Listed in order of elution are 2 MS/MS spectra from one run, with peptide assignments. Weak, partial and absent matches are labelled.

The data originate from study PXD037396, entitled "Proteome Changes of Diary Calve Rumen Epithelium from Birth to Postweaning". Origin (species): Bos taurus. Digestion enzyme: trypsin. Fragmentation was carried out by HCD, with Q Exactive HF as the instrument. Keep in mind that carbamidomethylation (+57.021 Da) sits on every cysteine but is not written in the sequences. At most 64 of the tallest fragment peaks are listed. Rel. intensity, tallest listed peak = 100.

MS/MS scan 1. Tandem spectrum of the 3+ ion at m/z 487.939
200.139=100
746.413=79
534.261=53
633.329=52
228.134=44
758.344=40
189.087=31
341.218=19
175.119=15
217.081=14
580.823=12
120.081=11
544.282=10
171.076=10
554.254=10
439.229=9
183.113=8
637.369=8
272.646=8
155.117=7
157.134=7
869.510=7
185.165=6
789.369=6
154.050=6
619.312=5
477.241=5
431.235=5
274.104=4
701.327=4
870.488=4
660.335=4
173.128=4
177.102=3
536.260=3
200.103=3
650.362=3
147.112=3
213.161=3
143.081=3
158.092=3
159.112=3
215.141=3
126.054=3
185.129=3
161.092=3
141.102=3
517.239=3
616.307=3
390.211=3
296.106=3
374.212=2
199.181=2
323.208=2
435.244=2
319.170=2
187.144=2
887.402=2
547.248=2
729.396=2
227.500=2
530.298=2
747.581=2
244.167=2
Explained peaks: 175.119 (y1), 530.298 (y9^2), 580.823 (y10^2), 637.369 (y11^2), 189.087 (b2), 158.092 (y1-17), 171.076 (b2-18), 161.092 (a2)
Possible identities:
1. STITSREIQTAVR	45%
Another precursor seems to contribute: SEGFDTYR (2+, m/z 487.71): 217.081 (b2), 274.104 (b3), 439.229 (y3), 554.254 (y4), 701.327 (y5), 758.344 (y6)

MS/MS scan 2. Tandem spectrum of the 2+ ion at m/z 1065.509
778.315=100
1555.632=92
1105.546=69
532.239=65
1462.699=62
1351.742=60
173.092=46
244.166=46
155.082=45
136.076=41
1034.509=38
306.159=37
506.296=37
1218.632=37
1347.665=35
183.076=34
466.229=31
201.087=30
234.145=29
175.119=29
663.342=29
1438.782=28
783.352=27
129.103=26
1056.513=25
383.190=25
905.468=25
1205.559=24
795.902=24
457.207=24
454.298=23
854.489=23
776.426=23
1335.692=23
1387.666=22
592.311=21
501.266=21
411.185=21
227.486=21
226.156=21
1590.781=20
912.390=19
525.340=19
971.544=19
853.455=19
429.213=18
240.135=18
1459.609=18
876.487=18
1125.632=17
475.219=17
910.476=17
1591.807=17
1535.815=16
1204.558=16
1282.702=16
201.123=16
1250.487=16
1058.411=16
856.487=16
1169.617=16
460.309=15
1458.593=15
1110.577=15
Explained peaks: 175.119 (y1), 663.342 (y7), 776.426 (y8), 905.468 (y9), 1034.509 (y10), 1105.546 (y11), 1218.632 (y12), 1347.665 (y13), 1462.699 (y14), 1590.781 (y15), 795.902 (y15^2), 183.076 (b2), 411.185 (b4), 783.352 (b7), 912.390 (b8), 155.082 (a2), 383.190 (a4), 1056.513 (precursor-18^2)
Possible identities:
1. (-17.03)-QADLEKDELAEELASSVSGR	99%
Chemical formula: C88H144N24O37 | Calculated mass: 2129.0124 Da | Share of listed intensity explained: 32% | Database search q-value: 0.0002 | Organism: Bos taurus | Residues whose order the peaks leave open: Q1-A2, D3-L4, A14-G19
Another precursor seems to contribute: KYTLPPGVDPTLVSSSLSPEGTLTVEAPLPK (3+, m/z 1065.25): 244.166 (y2), 454.298 (y4), 506.296 (b4), 525.340 (y5), 856.487 (b8), 1169.617 (b11), 1282.702 (b12), 1351.742 (y13), 1438.782 (y14)